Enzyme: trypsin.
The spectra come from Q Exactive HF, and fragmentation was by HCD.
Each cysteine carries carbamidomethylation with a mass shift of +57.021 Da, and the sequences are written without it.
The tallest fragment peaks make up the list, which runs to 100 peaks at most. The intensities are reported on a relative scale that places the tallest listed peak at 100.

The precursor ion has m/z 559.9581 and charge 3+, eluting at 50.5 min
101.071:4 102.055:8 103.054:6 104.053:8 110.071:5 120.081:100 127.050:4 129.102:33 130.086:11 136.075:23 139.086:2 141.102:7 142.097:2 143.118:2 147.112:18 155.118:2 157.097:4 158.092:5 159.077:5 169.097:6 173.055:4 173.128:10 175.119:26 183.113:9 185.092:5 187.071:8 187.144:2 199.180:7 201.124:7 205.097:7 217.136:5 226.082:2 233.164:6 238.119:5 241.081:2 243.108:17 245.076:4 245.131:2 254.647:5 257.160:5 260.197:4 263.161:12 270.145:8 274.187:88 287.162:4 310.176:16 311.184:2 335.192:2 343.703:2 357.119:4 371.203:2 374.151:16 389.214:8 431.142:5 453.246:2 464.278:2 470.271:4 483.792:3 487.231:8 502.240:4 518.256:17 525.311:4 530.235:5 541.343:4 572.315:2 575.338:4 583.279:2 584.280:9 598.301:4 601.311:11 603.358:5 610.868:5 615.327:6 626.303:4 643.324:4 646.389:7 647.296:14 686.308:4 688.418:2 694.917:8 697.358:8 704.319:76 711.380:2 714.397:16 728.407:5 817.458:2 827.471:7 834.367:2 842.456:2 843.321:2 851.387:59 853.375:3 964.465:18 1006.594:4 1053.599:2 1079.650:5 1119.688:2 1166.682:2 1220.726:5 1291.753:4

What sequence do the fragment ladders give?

With a charge of 3+, the precursor at m/z 559.9581 amounts to 1676.852 Da as a neutral molecule.

y ions in order from the C-terminus, measured from water plus a proton (19.018):
y1 175.119: +156.101 = R
y2 274.187: +99.068 = V
y3 389.214: +115.027 = D
y4 518.256: +129.042 = E
y5 647.296: +129.040 = E
y6 704.319: +57.023 = G
y7 851.387: +147.068 = F
y8 964.465: +113.078 = L/I
Whole peptide (MH+) minus the last y ion: 713.39 = a gap that this step does not resolve

b ions read from the N-terminal end; the starting point is a proton (1.007):
b? 470.271: +469.264 = a gap that this step does not resolve
b? 601.311: +131.040 = M
b? 714.397: +113.086 = L/I
b? 827.471: +113.074 = L/I

These steps get as far as (469.264 Da)MLLFGEEDVR, leaving the gaps open. Any L could be I.

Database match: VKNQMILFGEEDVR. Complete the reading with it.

469.264: VKNQ, 469.265 by calculation
Total: 1676.856 Da calculated, 1676.852 Da from the precursor.

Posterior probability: 98%
Peak labels: 120.08 Imm-F; 274.19 y2; 704.32 y6; 851.39 y7; 175.12 y1; 964.47 y8; 518.26 y4; 243.11 int NQ; 714.40 b6; 374.15 int NQM; 647.30 y5; 601.31 b5; 584.28 b5-NH3; 487.23 int NQMI; 102.06 Imm-E; 104.05 Imm-M; 389.21 y3; 187.07 int GE; 205.10 int FG; 827.47 b7; 431.14 int GEED; 217.14 int MI-CO; 257.16 y2-NH3; 159.08 int GE-CO; 158.09 y1-NH3; 502.24 int KNQM; 245.08 int ED; 686.31 y6-H2O; 470.27 b4; 101.07 Imm-Q; 834.37 y7-NH3; 245.13 int MI; 371.20 y3-H2O; 453.25 b4-NH3